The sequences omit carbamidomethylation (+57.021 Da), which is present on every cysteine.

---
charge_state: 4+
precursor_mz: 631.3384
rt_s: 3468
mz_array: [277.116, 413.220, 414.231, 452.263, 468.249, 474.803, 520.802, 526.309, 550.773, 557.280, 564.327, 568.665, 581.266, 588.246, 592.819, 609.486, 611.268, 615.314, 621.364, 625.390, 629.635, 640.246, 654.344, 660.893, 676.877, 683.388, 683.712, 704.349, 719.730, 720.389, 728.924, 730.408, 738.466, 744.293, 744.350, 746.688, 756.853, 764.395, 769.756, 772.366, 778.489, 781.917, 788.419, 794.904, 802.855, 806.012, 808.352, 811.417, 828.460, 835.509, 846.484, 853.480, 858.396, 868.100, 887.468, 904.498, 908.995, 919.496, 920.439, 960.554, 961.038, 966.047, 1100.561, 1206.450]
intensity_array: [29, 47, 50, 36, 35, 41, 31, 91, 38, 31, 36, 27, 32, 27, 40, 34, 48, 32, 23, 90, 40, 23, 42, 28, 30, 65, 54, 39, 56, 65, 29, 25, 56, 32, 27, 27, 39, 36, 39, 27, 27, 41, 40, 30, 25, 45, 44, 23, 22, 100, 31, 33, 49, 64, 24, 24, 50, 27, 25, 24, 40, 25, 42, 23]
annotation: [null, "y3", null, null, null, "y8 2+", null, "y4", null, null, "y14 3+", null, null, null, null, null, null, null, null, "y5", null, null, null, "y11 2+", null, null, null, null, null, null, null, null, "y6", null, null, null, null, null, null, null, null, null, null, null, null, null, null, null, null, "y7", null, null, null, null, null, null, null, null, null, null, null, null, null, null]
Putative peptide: AFEQQIDWAIEKDLPIVIHTR, probability 90%
Chemical formula: C116H180N30O33 | Precursor error: -3.3 ppm | Intensity explained: 20% | Bond coverage: 8 of 20 | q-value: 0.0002 | Precursor neutral mass: 2521.324 Da

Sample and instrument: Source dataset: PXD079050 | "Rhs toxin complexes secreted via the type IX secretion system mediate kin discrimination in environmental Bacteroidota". The origin of the sample is Chryseobacterium nematophagum. The protease used was trypsin. Instrument for these spectra: timsTOF HT.